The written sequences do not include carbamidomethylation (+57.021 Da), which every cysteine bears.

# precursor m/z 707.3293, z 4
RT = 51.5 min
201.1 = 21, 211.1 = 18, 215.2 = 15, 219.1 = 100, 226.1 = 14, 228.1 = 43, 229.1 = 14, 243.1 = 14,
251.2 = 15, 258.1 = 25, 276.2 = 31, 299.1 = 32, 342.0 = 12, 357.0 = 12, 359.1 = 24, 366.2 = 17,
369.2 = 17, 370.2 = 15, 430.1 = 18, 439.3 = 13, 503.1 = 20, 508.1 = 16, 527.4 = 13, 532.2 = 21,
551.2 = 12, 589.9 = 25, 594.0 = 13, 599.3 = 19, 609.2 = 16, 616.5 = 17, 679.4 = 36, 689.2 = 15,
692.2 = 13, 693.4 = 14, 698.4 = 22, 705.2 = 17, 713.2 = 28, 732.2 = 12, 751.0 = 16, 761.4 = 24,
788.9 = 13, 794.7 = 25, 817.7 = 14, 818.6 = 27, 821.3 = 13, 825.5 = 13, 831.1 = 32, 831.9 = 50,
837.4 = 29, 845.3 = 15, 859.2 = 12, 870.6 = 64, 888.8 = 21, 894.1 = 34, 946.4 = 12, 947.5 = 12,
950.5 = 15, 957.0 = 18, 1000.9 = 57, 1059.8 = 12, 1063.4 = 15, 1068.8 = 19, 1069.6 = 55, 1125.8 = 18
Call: FAVQMIHSYDLLDDDLEERMEEK
Estimated probability: 99%
Chemical formula: C122H188N30O43S2 | Calculated mass: 2825.2888 Da | Mass error: -0.2 ppm | Matched intensity: 40% | Protein match: ATP-dependent helicase/nuclease subunit A (addA, P23478) | Protein positions: 949-971 | Measured neutral mass: 2825.288 Da | Stretches of unproven order: F1-A2, V3-Q4, Y9-L11, R19-E21, E22-K23
Explained peaks:
y2: 276.2
y5: 692.2
y6: 821.3
y7: 950.5
y8: 1063.4
y9(2+): 589.9
y11(2+): 705.2
y12(2+): 761.4
y12(3+): 508.1
y15(2+): 957.0
y16(2+): 1000.9
y17(3+): 713.2
y18(2+): 1125.8
y18(3+): 751.0
y19(3+): 794.7
y21(3+): 870.6
b2: 219.1
y2-H2O: 258.1
b2-H2O: 201.1
y22(3+) or b22(3+): 894.1

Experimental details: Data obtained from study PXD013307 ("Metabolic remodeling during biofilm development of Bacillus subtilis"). Sample species: Bacillus subtilis subsp. subtilis NCIB 3610 = ATCC 6051 = DSM 10. Experimental condition: strain: NCIB 3610; material: pellicle biofilm cells; time: 32 h. enzyme=trypsin. Fragmentation technique: HCD. Fragments were measured at unit resolution, so match them within 0.5 m/z.